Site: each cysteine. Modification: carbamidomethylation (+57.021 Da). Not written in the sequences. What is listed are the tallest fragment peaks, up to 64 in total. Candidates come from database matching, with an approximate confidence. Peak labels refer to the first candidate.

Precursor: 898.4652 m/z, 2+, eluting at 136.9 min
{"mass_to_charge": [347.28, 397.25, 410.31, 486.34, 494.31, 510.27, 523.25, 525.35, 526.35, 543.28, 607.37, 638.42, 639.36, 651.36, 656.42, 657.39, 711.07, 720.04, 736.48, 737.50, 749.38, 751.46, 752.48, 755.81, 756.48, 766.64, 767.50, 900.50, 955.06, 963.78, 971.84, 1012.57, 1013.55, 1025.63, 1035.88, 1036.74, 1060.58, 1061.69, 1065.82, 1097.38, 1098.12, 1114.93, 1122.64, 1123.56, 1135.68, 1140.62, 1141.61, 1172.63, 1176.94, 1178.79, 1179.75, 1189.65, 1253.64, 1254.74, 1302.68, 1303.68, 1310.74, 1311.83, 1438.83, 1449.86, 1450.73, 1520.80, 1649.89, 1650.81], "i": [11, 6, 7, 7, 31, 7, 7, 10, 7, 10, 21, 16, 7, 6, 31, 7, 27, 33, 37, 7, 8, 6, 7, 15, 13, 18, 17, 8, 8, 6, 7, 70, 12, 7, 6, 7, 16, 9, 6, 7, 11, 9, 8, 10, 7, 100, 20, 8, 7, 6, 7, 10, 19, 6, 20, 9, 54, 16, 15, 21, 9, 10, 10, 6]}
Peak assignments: {"y3": 347.28, "y4": 494.31, "y5": 607.37, "y6": 736.48, "y8": 1012.57, "y9": 1140.62, "y10": 1253.64, "y11": 1310.74, "y12": 1438.83, "y12^2+": 720.04, "b4": 486.34, "b5": 543.28, "b6": 656.42, "b9": 1060.58, "b10": 1189.65, "b11": 1302.68, "b12": 1449.86, "b13": 1520.80, "b14": 1649.89, "y9-H2O": 1122.64, "y9-NH3": 1123.56, "y12-H2O^2+": 711.07, "b5-H2O": 525.35, "b6-H2O": 638.42, "b10-NH3": 1172.63, "a7": 756.48, "b6 iso1": 657.39, "y6 iso1": 737.50, "y8 iso1": 1013.55, "b9 iso1": 1061.69, "y9 iso1": 1141.61, "y10 iso1": 1254.74, "b11 iso1": 1303.68, "y11 iso1": 1311.83, "b12 iso1": 1450.73, "b14 iso1": 1650.81}
Best match: DLEQGLQIYELFAEK (99%)
Modifications: none
Precursor mass error: +6.6 ppm
Share of listed intensity explained: 76%
Cleavages seen: 11 of 14
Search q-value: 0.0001
Precursor neutral mass: 1794.916 Da

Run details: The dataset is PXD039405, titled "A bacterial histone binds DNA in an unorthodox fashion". Sample conditions: organism: Bdellovibrio bacteriovorus; material: cells; extract: sucrose gradient top fraction (soluble cytosolic proteins); method: LTQ Orbitrap Velos, CID, 120 min stepped gradient. Proteolytic enzyme: trypsin. Acquired with CID fragmentation. Fragments were measured at unit resolution, so match them within 0.5 m/z.